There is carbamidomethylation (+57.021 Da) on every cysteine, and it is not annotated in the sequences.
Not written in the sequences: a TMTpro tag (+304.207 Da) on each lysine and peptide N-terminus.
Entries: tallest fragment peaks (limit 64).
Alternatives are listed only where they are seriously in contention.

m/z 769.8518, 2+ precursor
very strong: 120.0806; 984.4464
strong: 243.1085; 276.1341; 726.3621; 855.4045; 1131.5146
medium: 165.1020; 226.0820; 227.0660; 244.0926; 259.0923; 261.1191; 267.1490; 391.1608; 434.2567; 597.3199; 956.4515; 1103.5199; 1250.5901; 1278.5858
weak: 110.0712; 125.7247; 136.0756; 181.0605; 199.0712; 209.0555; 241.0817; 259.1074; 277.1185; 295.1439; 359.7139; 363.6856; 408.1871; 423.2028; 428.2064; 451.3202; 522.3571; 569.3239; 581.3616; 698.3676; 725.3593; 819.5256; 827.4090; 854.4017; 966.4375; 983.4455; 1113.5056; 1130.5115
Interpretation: EYEEEFFQN - 0.99
Mods: only the fixed ones; Monoisotopic mass: 1537.6897 Da; Matched intensity: 89%; Backbone bonds with an ion: 7 of 8; Protein's organism: Mus musculus; Precursor neutral mass: 1537.689 Da; Termini: one end was not made by the enzyme
Peak annotations: imm. F (120.0806), b5 (984.4464), b6 (1131.5146), b4 (855.4045), y2-H2O (243.1085), b3 (726.3621), FQ internal (276.1341), y2-NH3 (244.0926), b1 (434.2567), a6 (1103.5199), b7 (1278.5858), y2 (261.1191), b2 (597.3199), a5 (956.4515), FF-CO internal (267.1490), EE internal (259.0923), a7 (1250.5901), y3-NH3 (391.1608), EE-H2O internal (241.0817), a4 (827.4090), y3 (408.1871), FF internal (295.1439), b5-H2O (966.4375), EF-H2O internal (259.1074), b6-H2O (1113.5056), imm. Y (136.0756), a3 (698.3676), FFQ internal (423.2028), a2 (569.3239), EF internal (277.1185)

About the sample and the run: The origin of the sample is Mus musculus. The sample: extract: streptavidin-enriched biotinylated proteins. Digestion enzyme: trypsin. Fragmentation: HCD.